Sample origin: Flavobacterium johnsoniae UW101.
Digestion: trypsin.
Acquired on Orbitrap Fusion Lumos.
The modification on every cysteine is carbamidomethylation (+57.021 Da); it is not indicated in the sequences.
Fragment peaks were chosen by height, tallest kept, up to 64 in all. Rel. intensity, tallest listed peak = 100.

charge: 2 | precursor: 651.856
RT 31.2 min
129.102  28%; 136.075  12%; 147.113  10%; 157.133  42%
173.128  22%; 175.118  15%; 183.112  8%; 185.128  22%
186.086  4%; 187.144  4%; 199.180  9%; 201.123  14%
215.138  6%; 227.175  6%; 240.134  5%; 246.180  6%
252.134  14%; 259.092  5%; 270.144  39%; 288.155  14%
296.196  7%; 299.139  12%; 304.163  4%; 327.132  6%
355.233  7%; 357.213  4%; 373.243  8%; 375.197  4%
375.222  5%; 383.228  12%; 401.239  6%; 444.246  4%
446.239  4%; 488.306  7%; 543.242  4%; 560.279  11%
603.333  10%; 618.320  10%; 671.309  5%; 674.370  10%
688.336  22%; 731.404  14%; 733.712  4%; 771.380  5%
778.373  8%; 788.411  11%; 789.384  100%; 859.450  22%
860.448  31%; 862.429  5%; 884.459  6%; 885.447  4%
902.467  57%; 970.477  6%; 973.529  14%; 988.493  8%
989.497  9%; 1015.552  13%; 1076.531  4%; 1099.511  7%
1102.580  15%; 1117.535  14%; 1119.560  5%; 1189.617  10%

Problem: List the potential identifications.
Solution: LSSLLTQNAAER (very likely)

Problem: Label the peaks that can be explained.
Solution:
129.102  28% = ?; 136.075  12% = ?; 147.113  10% = ?; 157.133  42% = ?
173.128  22% = a2; 175.118  15% = y1; 183.112  8% = b2-H2O; 185.128  22% = ?
186.086  4% = int(NA); 187.144  4% = int(LT-CO); 199.180  9% = int(LL-CO); 201.123  14% = b2
215.138  6% = int(LT); 227.175  6% = int(LL); 240.134  5% = ?; 246.180  6% = ?
252.134  14% = ?; 259.092  5% = ?; 270.144  39% = b3-H2O; 288.155  14% = b3
296.196  7% = ?; 299.139  12% = ?; 304.163  4% = y2; 327.132  6% = ?
355.233  7% = ?; 357.213  4% = ?; 373.243  8% = a4; 375.197  4% = y3
375.222  5% = ?; 383.228  12% = b4-H2O; 401.239  6% = b4; 444.246  4% = ?
446.239  4% = y4; 488.306  7% = ?; 543.242  4% = ?; 560.279  11% = y5
603.333  10% = ?; 618.320  10% = ?; 671.309  5% = y6-NH3; 674.370  10% = ?
688.336  22% = y6; 731.404  14% = ?; 733.712  4% = ?; 771.380  5% = y7-H2O
778.373  8% = ?; 788.411  11% = ?; 789.384  100% = y7; 859.450  22% = ?
860.448  31% = ?; 862.429  5% = ?; 884.459  6% = y8-H2O; 885.447  4% = y8-NH3
902.467  57% = y8; 970.477  6% = ?; 973.529  14% = ?; 988.493  8% = ?
989.497  9% = ?; 1015.552  13% = y9; 1076.531  4% = ?; 1099.511  7% = ?
1102.580  15% = y10; 1117.535  14% = ?; 1119.560  5% = ?; 1189.617  10% = y11